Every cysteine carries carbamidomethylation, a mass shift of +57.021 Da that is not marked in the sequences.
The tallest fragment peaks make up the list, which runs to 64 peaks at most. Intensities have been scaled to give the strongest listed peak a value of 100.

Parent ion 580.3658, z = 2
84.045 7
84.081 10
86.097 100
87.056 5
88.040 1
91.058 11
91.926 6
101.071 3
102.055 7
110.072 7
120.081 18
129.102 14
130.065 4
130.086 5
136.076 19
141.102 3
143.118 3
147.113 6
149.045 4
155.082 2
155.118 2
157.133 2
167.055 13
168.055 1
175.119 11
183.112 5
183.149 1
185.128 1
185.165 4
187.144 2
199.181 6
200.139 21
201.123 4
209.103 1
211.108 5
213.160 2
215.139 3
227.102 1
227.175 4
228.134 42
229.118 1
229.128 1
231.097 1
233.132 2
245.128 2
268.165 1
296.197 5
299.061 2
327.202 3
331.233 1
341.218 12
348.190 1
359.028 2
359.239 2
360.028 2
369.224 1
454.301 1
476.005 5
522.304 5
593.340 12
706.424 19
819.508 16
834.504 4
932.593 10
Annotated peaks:
immonium L/I 86.097
b2 228.134
a2 200.139
immonium Y 136.076
y6 706.424
y7 819.508
b3 341.218
y5 593.340
y1 175.119
y8 932.593
IL-CO internal 199.181
b2-NH3 211.108
y4 522.304
immonium N 87.056
IL internal 227.175
y3 359.239
LA-CO internal 157.133
y2-NH3 229.128
LAY internal 348.190
LA internal 185.128
b4 454.301
Interpretation: INILLAYIAR
How sure: 99%
Error: +3.9 ppm
Explained intensity: 62%
Protein: Phosphate-specific transport system accessory protein PhoU homolog 2 (MTH_1732, O27765)
Taxon: Methanothermobacter thermautotrophicus
Order not shown by the fragments: I1-N2, I8-A9

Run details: Protease for the digest: trypsin. Measured on Q Exactive (HCD).